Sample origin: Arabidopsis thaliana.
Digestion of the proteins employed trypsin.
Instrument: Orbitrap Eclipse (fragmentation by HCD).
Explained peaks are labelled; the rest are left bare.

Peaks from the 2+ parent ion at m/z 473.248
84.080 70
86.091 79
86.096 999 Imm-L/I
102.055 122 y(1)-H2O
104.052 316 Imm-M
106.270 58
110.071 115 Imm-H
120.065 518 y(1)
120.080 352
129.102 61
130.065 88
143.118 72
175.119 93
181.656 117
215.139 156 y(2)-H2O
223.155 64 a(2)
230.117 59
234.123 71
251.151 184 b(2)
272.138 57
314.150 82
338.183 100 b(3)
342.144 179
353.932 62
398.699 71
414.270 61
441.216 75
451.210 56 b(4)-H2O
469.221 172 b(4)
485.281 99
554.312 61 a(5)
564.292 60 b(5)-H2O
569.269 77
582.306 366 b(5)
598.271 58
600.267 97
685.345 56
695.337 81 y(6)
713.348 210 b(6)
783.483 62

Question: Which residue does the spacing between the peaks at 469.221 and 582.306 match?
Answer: The spacing comes out at 113.085. That corresponds to leucine or isoleucine (L/I), residue mass 113.084.

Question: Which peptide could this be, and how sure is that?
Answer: LHSMIMLT
Chance of being right: 0.99

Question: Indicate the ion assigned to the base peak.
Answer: The ion at m/z 86.096 is Imm-L/I, corresponding to the immonium ion of leucine or isoleucine.

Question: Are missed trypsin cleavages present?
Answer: Zero missed sites.

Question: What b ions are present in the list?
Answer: b2, b3, b4, b5 and b6.